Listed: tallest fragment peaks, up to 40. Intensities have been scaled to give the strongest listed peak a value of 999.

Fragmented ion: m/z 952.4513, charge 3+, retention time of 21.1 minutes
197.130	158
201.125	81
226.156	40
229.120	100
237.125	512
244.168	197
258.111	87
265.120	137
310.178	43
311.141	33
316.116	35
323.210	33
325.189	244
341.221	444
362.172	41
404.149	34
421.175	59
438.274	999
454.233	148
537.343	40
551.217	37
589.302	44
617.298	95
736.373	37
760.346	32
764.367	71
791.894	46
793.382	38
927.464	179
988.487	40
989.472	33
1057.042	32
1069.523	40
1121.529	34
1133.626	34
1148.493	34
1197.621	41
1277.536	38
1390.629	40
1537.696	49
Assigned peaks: 244.168 = y2, 341.221 = y3, 438.274 = y4, 537.343 = y5, 1197.621 = y10, 793.382 = y13++, 1069.523 = y17++, 265.120 = b2, 362.172 = b3, 589.302 = b5, 226.156 = y2-H2O, 323.210 = y3-H2O, 1133.626 = y10-CH4SO, 237.125 = a2, 197.130 = internal-PV, 258.111 = internal-QE, 311.141 = internal-YF, 325.189 = internal-PVQ, 421.175 = internal-QEY, 454.233 = internal-PVQE, 617.298 = internal-PVQEY, 764.367 = internal-PVQEYF
Sequence: TYPVQEYFLEDC(+57.02)IQM(+15.99)THFVPPPK
Conf.: 90%
Lower-ranked matches: none close
Error: -0.9 ppm

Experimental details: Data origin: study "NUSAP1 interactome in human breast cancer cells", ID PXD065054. Taxonomy: Homo sapiens. Experimental condition: strain: MDA-MB-231; material: cell lysate; genotype: stable Flag-NUSAP1 expression; health: triple-negative breast cancer; treatment: MG132; dose: 10 µM; time: 6 h; extract: anti-Flag immunoprecipitation. Peptides were generated by digestion with trypsin. Tandem mass spectra were obtained on Q Exactive HF by means of HCD fragmentation.